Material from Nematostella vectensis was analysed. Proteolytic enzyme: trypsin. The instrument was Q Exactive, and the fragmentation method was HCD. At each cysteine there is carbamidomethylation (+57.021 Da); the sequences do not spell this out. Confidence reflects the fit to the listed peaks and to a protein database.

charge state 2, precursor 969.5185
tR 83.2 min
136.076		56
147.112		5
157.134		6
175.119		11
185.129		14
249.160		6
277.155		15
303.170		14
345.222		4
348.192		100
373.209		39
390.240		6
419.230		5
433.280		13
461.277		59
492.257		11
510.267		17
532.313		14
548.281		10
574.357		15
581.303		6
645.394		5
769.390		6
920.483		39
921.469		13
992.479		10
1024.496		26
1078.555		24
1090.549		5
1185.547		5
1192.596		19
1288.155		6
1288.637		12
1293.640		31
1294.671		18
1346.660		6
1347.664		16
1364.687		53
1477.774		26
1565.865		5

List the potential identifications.
ALYLIATNGTPELAHPEK (very high, 99%)

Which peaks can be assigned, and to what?
136.076 is imm Y, 147.112 is y_1, 157.134 is a_2, 185.129 is b_2, 249.160 is int(LY-28), 277.155 is int(LY), 348.192 is b_3, 373.209 is y_3, 390.240 is int(LYL), 433.280 is a_4, 461.277 is b_4, 492.257 is y_4-18, 510.267 is y_4, 548.281 is int(PELAH), 574.357 is b_5, 581.303 is y_5, 645.394 is b_6, 920.483 is y_8, 1078.555 is y_10, 1192.596 is y_11, 1293.640 is y_12, 1346.660 is y_13-18, 1347.664 is y_13-17, 1364.687 is y_13, 1477.774 is y_14